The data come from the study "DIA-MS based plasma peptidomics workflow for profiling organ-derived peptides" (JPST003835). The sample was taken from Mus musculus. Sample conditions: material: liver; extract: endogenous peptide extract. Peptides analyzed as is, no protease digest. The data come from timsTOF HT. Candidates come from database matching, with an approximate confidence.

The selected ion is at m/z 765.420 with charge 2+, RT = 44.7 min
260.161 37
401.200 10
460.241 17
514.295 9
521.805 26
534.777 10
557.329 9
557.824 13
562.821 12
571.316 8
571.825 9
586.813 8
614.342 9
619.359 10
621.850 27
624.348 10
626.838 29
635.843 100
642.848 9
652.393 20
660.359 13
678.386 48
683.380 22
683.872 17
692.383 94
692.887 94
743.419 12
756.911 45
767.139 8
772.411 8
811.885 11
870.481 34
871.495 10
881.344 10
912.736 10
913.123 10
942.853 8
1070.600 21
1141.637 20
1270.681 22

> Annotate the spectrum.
{"635.843": "b11++", "692.383": "b12++", "692.887": "b12++ isotope", "756.911": "prec-NH3++", "260.161": "y2", "870.481": "b7", "626.838": "b11-H2O++", "683.380": "b12-H2O++", "1270.681": "b11", "1070.600": "b9", "652.393": "y11++", "1141.637": "b10", "460.241": "y4", "683.872": "b12-NH3++", "660.359": "y6", "624.348": "b5", "571.316": "b10++"}

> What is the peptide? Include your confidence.
[-17.0265]-QDIRKFVSLAELQ, probability 99%

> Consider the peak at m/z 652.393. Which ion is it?
At m/z 652.393 the ion is y11++, which denotes the last 11 residues (IRKFVSLAELQ), charge 2+.